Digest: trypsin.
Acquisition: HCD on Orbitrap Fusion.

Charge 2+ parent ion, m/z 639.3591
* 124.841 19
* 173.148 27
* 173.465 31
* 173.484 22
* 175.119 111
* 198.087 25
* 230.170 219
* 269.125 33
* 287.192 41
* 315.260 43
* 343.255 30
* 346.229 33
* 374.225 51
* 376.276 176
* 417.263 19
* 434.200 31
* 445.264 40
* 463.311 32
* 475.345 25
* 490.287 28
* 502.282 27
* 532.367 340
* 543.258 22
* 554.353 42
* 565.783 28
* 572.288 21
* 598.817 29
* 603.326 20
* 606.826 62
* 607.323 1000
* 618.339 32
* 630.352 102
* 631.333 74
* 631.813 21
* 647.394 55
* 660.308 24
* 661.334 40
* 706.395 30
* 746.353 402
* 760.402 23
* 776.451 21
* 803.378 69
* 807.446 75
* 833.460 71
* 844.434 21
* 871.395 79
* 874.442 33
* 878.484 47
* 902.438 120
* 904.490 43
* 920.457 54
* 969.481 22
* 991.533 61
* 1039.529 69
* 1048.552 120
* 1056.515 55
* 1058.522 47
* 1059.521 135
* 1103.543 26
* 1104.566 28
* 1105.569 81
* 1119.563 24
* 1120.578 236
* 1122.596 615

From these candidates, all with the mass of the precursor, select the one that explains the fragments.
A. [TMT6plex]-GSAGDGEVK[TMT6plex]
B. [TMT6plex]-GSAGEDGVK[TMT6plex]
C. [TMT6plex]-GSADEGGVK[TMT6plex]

The peptide is [TMT6plex]-GSAGEDGVK[TMT6plex] (B).

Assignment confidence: firm
Peaks accounted for: 746.353 is b6, 532.367 is y3, 230.170 is tag ion, 376.276 is y1, 902.438 is b8, 630.352 is precursor-H2O²⁺, 631.333 is b5, 833.460 is y6, 803.378 is b7, 991.533 is y8, 647.394 is y4, 374.225 is b2, 904.490 is y7, 287.192 is b1, 445.264 is b3, 346.229 is a2, 874.442 is a8, 502.282 is b4, 475.345 is y2, 417.263 is a3